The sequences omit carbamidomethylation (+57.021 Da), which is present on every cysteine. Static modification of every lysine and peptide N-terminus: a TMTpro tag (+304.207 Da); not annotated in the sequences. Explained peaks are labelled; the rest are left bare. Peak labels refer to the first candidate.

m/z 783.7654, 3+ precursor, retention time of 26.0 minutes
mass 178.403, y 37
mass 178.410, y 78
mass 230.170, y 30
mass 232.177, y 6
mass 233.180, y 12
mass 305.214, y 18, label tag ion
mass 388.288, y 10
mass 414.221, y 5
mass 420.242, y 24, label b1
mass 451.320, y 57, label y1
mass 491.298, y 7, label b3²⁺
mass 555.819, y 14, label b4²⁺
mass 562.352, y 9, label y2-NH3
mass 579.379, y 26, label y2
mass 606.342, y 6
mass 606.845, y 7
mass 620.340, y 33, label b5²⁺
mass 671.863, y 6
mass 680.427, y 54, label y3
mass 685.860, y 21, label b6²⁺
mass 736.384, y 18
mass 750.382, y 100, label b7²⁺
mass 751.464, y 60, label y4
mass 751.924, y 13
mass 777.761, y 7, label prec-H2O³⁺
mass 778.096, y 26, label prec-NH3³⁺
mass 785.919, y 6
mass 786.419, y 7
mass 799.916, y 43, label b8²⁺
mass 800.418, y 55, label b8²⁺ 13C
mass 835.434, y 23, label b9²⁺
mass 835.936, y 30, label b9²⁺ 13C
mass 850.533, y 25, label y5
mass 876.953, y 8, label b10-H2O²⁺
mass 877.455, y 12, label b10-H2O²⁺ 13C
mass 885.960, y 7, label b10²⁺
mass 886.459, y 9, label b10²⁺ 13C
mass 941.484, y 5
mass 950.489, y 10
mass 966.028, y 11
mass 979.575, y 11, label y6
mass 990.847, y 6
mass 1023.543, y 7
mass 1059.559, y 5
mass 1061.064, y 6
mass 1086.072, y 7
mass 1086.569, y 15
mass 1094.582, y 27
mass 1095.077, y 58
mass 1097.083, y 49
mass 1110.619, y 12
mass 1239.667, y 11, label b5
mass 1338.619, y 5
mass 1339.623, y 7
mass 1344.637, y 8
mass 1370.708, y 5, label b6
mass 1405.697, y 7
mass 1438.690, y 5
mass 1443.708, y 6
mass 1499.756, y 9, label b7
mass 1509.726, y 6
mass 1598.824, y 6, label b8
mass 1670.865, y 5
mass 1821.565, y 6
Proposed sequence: DKEEEMEVATQK
Conf.: 99%
PTMs: only the fixed ones; Mass error: +1.2 ppm; Backbone bonds with an ion: 10 of 11; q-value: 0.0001; Measured neutral mass: 2348.274 Da; Residues whose order the peaks leave open: K2-E3

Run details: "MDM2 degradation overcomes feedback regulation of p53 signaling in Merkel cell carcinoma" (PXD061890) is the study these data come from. The sample was taken from Homo sapiens. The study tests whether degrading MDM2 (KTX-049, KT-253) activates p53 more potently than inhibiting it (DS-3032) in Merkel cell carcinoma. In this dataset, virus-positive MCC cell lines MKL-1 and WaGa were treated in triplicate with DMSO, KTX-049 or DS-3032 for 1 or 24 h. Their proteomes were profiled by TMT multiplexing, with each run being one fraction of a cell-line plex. Protease: trypsin. Spectra were recorded on Orbitrap Fusion Lumos using HCD fragmentation.